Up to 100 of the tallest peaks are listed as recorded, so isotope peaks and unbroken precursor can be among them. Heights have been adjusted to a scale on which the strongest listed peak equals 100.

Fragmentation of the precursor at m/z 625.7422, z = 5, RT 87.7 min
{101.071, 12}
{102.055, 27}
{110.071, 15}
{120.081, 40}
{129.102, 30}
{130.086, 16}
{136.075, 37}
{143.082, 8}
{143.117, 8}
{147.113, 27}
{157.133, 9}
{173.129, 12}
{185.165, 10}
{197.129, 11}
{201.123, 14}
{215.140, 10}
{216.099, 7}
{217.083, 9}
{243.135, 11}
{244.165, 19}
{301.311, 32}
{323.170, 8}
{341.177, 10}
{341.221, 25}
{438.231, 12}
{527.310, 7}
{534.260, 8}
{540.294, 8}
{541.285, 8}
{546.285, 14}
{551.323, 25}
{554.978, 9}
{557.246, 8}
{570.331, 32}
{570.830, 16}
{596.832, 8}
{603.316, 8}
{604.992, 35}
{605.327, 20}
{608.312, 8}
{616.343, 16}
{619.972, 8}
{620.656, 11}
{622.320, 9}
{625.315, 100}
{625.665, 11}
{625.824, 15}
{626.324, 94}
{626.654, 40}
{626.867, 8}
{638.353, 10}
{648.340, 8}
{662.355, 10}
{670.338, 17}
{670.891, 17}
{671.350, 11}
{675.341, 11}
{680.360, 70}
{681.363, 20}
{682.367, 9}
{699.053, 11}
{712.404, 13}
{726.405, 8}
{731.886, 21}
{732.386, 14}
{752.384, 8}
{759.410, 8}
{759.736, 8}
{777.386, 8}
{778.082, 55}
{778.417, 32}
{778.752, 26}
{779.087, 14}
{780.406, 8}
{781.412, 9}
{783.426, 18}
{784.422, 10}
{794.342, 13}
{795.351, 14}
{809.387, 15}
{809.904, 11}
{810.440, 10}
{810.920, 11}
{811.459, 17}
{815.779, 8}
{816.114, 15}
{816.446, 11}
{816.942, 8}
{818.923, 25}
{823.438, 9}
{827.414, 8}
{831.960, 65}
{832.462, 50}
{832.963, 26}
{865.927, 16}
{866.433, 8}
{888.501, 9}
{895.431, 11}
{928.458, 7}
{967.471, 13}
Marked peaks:
imm. Q 101.071
imm. E 102.055
imm. H 110.071
y1-H2O 129.102
y1-NH3 130.086
imm. Y 136.075
y1 147.113
internal SL-CO 173.129
internal SL 201.123
internal LE-CO 215.140
internal SQ 216.099
internal ES 217.083
internal LE 243.135
y2 244.165
b3-H2O 323.170
b3 341.177
y3 341.221
b4 438.231
b5 551.323
y15³⁺ 554.978
y10²⁺ 570.331
y10²⁺ isotope 570.830
y17³⁺ 638.353
b6-H2O 662.355
b12²⁺ 675.341
b6 680.360
b6 isotope 681.363
b6 2nd isotope 682.367
y6 712.404
y13-NH3²⁺ 726.405
b13²⁺ 731.886
b13²⁺ isotope 732.386
y21³⁺ 778.082
y21³⁺ isotope 778.417
y21³⁺ 2nd isotope 778.752
y21³⁺ 3rd isotope 779.087
b14²⁺ 780.406
y14²⁺ 783.426
y22³⁺ 815.779
y22³⁺ isotope 816.114
y22³⁺ 2nd isotope 816.446
y15-NH3²⁺ 823.438
y15²⁺ 831.960
y15²⁺ isotope 832.462
y15²⁺ 2nd isotope 832.963
y16²⁺ 888.501
b17-NH3²⁺ 928.458
Candidate peptides:
#1 KPDPLEIGYQAHLPPESLSQLVSRQPPK (prob. 99%)
Error: +0.9 ppm
Explained intensity: 52%
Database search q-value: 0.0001
From protein: Protein bassoon (Bsn, O88737)
Species: Mus musculus

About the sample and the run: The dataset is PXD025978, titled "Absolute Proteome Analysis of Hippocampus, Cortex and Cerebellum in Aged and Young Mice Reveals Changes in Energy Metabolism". Species sampled: Mus musculus. Sample conditions: strain: C57BL/10J; extract: SDS lysate, MED FASP LysC and trypsin digest. Peptides were produced with trypsin as the protease. Spectra from Q Exactive HF, fragmentation method HCD.